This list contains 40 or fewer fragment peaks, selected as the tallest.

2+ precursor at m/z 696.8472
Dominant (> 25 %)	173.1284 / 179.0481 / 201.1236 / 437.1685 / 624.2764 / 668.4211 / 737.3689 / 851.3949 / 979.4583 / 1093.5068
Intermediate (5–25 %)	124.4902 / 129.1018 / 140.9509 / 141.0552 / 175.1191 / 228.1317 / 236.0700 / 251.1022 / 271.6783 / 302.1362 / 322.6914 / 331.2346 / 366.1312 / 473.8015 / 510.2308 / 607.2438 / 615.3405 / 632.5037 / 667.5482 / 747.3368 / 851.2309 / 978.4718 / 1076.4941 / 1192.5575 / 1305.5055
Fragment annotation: y1 +R (175.1191); y4 +YGD (510.2308); y5 +N (624.2764); y6 +L (737.3689); y7 +N (851.3949); y8 +Q (979.4583); y9 +N (1093.5068); y10 +V (1192.5575); b2 +SL (201.1236); y5-NH3 (607.2438); y9-NH3 (1076.4941); a2 (173.1284)
Candidate peptides: {"SLVNQNLNYGDR": 0.99}
Mods: none
Monoisotopic mass: 1391.6793 Da
Matched intensity: 55%
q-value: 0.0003
Protein's organism: Trichoplusia ni
Residues the ladder does not order: S1-L2, Y9-D11

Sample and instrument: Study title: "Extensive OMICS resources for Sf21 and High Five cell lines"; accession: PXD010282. Species listed for the study: Spodoptera frugiperda and Trichoplusia ni. The sample: strain: High Five; material: cells; extract: tryptic peptides, high pH reversed-phase prefractionated; method: MaxQuant Andromeda peak list, HCD FTMS. The peptides result from digestion with trypsin. Peaks come from MaxQuant's processed lists, in which most multiply charged fragments are given as 1+.